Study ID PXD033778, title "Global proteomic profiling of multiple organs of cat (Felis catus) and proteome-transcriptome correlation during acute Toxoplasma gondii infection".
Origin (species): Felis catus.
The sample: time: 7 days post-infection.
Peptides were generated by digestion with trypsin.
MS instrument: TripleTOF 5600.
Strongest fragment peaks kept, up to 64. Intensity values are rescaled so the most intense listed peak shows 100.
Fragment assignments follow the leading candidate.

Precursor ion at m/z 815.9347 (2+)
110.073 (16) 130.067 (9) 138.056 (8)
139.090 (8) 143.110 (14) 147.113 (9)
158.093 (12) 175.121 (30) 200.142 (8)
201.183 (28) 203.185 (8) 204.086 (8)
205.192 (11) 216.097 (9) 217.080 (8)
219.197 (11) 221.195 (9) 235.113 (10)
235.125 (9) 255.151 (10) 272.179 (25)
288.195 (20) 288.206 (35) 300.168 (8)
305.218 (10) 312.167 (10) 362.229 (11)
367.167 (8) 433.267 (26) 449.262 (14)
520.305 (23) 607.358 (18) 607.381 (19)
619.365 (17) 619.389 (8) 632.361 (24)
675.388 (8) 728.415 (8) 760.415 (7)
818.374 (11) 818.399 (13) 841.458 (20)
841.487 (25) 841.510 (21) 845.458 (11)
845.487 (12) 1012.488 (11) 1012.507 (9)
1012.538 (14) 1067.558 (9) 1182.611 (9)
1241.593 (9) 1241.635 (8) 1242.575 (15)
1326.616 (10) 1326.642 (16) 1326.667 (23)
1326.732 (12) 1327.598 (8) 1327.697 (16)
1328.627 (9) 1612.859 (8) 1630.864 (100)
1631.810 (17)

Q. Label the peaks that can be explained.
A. 110.073: immonium H; 158.093: y1-NH3; 175.121: y1; 288.206: y2; 362.229: b1; 449.262: b2; 520.305: b3; 619.365: b4; 1012.507: y8; 1067.558: b8-H2O; 1182.611: y10; 1630.864: p

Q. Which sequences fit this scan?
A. [+304.2054]-GSAVHELSEELR
Confidence: firm, 99%